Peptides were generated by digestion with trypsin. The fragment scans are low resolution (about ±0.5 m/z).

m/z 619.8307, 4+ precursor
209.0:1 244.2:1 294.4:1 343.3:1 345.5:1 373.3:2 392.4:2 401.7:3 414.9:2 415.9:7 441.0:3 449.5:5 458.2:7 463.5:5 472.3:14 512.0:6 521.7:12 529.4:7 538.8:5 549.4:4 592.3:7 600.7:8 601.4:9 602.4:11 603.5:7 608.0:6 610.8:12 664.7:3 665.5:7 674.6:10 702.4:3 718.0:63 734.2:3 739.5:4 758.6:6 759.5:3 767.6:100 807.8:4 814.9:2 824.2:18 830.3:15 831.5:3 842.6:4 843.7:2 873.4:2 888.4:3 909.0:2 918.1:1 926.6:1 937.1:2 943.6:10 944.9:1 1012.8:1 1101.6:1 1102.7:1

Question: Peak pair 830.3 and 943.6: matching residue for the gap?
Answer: Gap of 113.3 observed, consistent with residue mass 113.1 for leucine or isoleucine (L/I).

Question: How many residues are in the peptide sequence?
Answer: The peptide is 21 residues long.

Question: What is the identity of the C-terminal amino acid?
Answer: Lysine, i.e. K.

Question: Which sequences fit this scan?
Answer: ARLFVDQIVSFVNNSPYEHLK
Confidence: near certain
Not ruled out: nothing close

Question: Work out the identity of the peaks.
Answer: 415.9 is b7++, 472.3 is b8++, 521.7 is b9++, 600.7 is y10++, 665.5 is y11-H2O++, 674.6 is y11++, 702.4 is b6, 718.0 is y12++, 767.6 is y13++, 824.2 is y14++, 830.3 is b7, 831.5 is b7 13C, 943.6 is b8

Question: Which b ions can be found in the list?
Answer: b6, b7, b8 and b9.